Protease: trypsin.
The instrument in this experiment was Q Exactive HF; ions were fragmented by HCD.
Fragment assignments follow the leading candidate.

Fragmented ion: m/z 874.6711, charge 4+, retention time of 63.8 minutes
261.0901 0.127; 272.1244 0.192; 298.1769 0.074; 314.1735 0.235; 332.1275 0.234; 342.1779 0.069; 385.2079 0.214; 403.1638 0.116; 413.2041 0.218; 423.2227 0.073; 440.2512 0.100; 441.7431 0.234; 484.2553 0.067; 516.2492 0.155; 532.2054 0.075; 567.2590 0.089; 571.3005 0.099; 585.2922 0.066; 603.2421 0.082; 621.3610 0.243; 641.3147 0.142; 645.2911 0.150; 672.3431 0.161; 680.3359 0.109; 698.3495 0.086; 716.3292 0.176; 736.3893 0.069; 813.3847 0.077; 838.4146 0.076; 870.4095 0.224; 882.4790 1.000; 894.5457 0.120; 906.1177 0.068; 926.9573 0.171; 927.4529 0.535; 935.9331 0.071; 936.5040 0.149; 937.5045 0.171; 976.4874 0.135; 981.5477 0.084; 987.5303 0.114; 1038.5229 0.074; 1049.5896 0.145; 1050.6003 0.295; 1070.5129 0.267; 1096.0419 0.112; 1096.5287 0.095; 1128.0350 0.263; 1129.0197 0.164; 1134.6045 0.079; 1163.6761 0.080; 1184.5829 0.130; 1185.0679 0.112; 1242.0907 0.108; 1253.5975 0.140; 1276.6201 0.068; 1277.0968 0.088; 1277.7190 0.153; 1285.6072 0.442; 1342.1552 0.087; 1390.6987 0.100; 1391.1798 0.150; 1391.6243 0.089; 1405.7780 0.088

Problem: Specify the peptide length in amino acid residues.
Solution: 34 amino acid residues.

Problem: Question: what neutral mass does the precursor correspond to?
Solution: The expression (m/z − 1.00728) × 4 evaluates to 3494.655 Da.

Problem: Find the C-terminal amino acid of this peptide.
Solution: It is arginine (R).

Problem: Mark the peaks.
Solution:
484.2553,y4
571.3005,y5 +S
672.3431,y6 +T
882.4790,y8 +PL
441.7431,y8²⁺
981.5477,y9 +V
870.4095,y17²⁺
926.9573,y18²⁺ +I
976.4874,y19²⁺ +V
1070.5129,y21²⁺ +GM
1128.0350,y22²⁺ +D
1184.5829,y23²⁺ +I
1242.0907,y24²⁺ +D
1285.6072,y25²⁺ +S
1342.1552,y26²⁺ +I
927.4529,y27³⁺ +P
314.1735,b3 +LAE
385.2079,b4 +A
516.2492,b5 +M
645.2911,b6 +E
716.3292,b7 +A
813.3847,b8 +P
838.4146,y17-CH4SO²⁺
1038.5229,y21-CH4SO²⁺
1253.5975,y25-CH4SO²⁺
1277.0968,y25-NH3²⁺
261.0901,internal ME
272.1244,internal AEA
298.1769,internal PIS
332.1275,internal EAM
403.1638,internal AEAM
413.2041,internal PISD
641.3147,internal PISDID

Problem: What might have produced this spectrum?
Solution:
1) LAEAMEAPISDIDGMVIGGHSDTGM(+15.99)VPLTSHATR, probability 99%

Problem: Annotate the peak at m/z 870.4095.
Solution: The peak at m/z 870.4095 is assigned to y17²⁺, which represents the last 17 residues (GGHSDTGMVPLTSHATR), charge 2+.

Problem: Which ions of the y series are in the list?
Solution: y4, y5, y6, y8, y9, y17, y18, y19, y21, y22, y23, y24, y25, y26 and y27.

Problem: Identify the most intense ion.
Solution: That's y8 at m/z 882.4790, in other words the last 8 residues (PLTSHATR), charge 1+.

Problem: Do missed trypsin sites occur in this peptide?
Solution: No missed cleavages.